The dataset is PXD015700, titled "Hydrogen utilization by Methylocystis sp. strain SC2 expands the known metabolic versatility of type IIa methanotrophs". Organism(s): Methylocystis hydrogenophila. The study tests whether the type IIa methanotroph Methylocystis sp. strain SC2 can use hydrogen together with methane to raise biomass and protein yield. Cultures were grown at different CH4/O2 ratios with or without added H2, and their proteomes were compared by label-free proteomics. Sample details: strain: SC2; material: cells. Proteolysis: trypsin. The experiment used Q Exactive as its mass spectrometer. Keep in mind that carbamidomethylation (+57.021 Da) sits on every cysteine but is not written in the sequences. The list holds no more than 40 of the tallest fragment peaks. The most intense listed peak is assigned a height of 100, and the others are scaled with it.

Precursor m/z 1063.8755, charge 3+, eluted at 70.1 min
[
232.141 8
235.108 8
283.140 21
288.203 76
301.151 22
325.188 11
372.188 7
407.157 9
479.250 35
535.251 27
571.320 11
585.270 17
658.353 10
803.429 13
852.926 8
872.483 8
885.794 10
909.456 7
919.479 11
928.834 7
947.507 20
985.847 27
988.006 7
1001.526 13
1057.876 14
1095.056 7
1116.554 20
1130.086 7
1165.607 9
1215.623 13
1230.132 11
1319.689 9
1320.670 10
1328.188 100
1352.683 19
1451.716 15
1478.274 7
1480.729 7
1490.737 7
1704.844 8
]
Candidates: {"YADGKPVEATQIVLSHQHVDETLSPADIR": "near certain"}
Modifications: none
Theoretical neutral mass: 3188.6102 Da
Precursor mass error: -1.7 ppm
Explained intensity: 79%
Bonds covered: 18 of 28
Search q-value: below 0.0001
Neutral mass: 3188.605 Da
What each peak is:
288.20	y2
571.32	y5
658.35	y6
872.48	y8
1001.53	y9
1116.55	y10
1215.62	y11
1352.68	y12
1480.73	y13
1704.84	y15
852.93	y15++
909.46	y16++
1130.09	y20++
1165.61	y21++
1230.13	y22++
1328.19	y24++
947.51	y26+++
1478.27	y27++
985.85	y27+++
235.11	b2
407.16	b4
535.25	b5
919.48	b17++
988.01	b18++
1095.06	b20++
1451.72	b27++
1319.69	y24-NH3++
1057.88	precursor-H2O+++
301.15	int(DGK)
372.19	int(ADGK)